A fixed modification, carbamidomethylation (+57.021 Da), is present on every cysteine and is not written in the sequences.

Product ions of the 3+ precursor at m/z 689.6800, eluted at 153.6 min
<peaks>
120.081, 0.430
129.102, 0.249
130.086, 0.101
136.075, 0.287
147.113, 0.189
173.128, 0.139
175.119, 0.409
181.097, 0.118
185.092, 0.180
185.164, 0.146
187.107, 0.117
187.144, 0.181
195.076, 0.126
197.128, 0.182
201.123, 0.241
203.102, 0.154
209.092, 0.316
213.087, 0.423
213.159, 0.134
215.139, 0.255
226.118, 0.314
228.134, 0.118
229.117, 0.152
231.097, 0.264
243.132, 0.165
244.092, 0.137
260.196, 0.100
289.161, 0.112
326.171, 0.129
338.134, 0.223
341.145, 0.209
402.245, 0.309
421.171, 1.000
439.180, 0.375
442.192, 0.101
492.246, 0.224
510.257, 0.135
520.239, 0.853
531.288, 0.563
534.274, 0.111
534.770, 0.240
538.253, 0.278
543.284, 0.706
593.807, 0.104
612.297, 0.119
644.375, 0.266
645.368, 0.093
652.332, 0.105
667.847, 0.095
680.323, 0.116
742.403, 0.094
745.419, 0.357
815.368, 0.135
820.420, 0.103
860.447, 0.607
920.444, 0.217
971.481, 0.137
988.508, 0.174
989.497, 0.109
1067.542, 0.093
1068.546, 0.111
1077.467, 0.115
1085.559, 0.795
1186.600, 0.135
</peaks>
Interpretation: [Gln->pyro-Glu]-QPETVLTETPQDTIELNR
Est. probability: 0.99
Chemical formula: C88H143N23O34
Precursor mass error: +0.7 ppm
Backbone bonds with an ion: 14 of 17
Protein match: Cell division cycle protein 27 homolog (CDC27, P30260)
Residues: 197-214
Protein's organism: Homo sapiens
Residues whose order the peaks leave open: Q1-P2, L6-E8
Annotation: 175.119: y1, 289.161: y2, 402.245: y3, 531.288: y4, 644.375: y5, 745.419: y6, 860.447: y7, 988.508: y8, 1085.559: y9, 543.284: y9++, 1186.600: y10, 593.807: y10++, 209.092: b2, 338.134: b3, 439.180: b4, 538.253: b5, 971.481: y8-NH3, 1067.542: y9-H2O, 534.274: y9-H2O++, 534.770: y9-NH3++, 421.171: b4-H2O, 520.239: b5-H2O, 181.097: a2, 510.257: a5, 173.128: TV-CO internal, 185.164: VL-CO internal, 187.144: LT-CO internal, 197.128: LT-H2O internal, 201.123: TV internal, 203.102: ET-CO internal, 213.087: ET-H2O internal, 213.159: VL internal, 215.139: LT internal, 226.118: PQ internal, 228.134: LN internal, 231.097: ET internal, 243.132: IE internal, 244.092: QD internal, 341.145: PQD internal, 442.192: TPQD internal, 1068.546: y9-H2O iso1

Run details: Origin (species): Homo sapiens. Conditions of this sample: run type: fraction series; strain: HEK293; material: cells; dose: 250 µg peptide; fraction: 01. Enzymatic digestion was performed using trypsin. For these spectra the fragmentation method was HCD.